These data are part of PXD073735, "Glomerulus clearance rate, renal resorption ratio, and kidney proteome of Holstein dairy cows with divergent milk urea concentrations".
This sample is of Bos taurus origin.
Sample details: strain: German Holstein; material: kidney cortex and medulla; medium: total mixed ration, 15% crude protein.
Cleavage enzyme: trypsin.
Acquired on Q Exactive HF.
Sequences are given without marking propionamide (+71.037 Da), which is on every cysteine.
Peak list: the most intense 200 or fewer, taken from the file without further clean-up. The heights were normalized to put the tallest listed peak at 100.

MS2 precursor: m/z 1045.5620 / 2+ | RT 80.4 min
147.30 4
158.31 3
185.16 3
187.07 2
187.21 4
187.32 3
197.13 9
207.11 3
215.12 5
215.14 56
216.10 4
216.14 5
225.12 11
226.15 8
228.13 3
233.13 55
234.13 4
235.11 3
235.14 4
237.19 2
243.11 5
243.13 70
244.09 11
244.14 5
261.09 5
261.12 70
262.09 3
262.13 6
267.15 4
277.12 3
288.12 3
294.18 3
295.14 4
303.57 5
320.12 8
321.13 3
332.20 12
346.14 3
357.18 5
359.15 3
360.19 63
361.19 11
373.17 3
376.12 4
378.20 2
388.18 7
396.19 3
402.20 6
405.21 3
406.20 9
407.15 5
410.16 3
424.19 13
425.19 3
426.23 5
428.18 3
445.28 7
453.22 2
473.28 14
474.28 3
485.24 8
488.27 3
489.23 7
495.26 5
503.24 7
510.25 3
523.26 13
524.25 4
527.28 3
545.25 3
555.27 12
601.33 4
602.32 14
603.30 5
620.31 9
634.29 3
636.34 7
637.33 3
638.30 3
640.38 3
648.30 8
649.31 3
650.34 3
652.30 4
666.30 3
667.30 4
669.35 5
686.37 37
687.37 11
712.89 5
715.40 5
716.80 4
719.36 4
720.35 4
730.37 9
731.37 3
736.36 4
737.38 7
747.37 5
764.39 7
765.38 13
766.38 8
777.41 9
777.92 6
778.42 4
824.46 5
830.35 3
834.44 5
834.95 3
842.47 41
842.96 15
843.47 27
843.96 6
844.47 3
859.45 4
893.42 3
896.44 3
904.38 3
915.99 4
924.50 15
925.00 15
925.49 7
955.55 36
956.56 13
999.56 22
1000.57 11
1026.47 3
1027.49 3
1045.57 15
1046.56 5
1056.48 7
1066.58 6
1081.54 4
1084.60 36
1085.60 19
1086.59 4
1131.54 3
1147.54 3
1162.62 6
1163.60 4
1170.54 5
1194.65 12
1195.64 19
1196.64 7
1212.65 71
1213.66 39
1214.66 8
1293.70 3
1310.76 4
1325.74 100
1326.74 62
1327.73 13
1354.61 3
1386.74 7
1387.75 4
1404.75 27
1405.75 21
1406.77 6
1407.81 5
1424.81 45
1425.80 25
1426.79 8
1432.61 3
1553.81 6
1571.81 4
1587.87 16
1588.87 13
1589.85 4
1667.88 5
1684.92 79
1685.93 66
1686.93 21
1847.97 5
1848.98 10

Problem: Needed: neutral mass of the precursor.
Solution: 2089.109 Da. Working: subtract the proton mass 1.00728 from the m/z, then multiply by 2.

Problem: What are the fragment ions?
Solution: 488.27 is y4, 686.37 is y6, 842.47 is y7, 955.55 is y8, 1084.60 is y9, 1212.65 is y10, 1325.74 is y11, 1424.81 is y12, 1587.87 is y13, 1684.92 is y14, 842.96 is y14++, 1847.97 is y15, 924.50 is y15++, 243.13 is b2, 406.20 is b3, 503.24 is b4, 666.30 is b5, 765.38 is b6, 1404.75 is b11, 357.18 is y3-H2O, 669.35 is y6-NH3, 824.46 is y7-H2O, 1066.58 is y9-H2O, 1194.65 is y10-H2O, 1195.64 is y10-NH3, 1667.88 is y14-NH3, 834.44 is y14-NH3++, 915.99 is y15-NH3++, 225.12 is b2-H2O, 388.18 is b3-H2O, 485.24 is b4-H2O, 648.30 is b5-H2O, 747.37 is b6-H2O, 1386.74 is b11-H2O, 215.14 is a2, 378.20 is a3, 1045.57 is p++, 216.10 is int(NE-CO), 228.13 is int(LN), 233.13 is int(YP-CO), 244.09 is int(NE), 261.12 is int(YP), 360.19 is int(PYV), 424.19 is int(YPY), 426.23 is int(PTLN), 473.28 is int(PYVI), 523.26 is int(YPYV), 555.27 is int(PTLNE), 601.33 is int(PYVIQ), 730.37 is int(PYVIQE), 216.14 is a2 M+1, 234.13 is int(YP-CO) M+1, 244.14 is b2 M+1, 262.13 is int(YP) M+1, 361.19 is int(PYV) M+1, 425.19 is int(YPY) M+1, 474.28 is int(PYVI) M+1, 687.37 is y6 M+1, 731.37 is int(PYVIQE) M+1, 834.95 is y14-NH3++ M+1, 843.47 is y14++ M+1, 843.96 is y14++ M+2, 844.47 is y14++ M+3, 925.00 is y15++ M+1, 925.49 is y15++ M+2, 956.56 is y8 M+1, 1085.60 is y9 M+1, 1086.59 is y9 M+2, 1196.64 is y10-NH3 M+1, 1213.66 is y10 M+1, 1214.66 is y10 M+2, 1326.74 is y11 M+1, 1327.73 is y11 M+2, 1387.75 is b11-H2O M+1, 1405.75 is b11 M+1, 1406.77 is b11 M+2, 1588.87 is y13 M+1, 1685.93 is y14 M+1, 1686.93 is y14 M+2, 1848.98 is y15 M+1

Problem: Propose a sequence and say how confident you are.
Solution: EIYPYVIQELRPTLNEL - 0.99

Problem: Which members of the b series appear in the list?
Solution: b2, b3, b4, b5, b6 and b11.

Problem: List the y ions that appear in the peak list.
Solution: y4, y6, y7, y8, y9, y10, y11, y12, y13, y14 and y15.

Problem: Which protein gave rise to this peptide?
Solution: Cytochrome c oxidase subunit 5A, mitochondrial (COX5A, P00426), residues 123 to 139.

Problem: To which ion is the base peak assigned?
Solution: m/z 1325.74 represents y11, namely the last 11 residues (IQELRPTLNEL), charge 1+.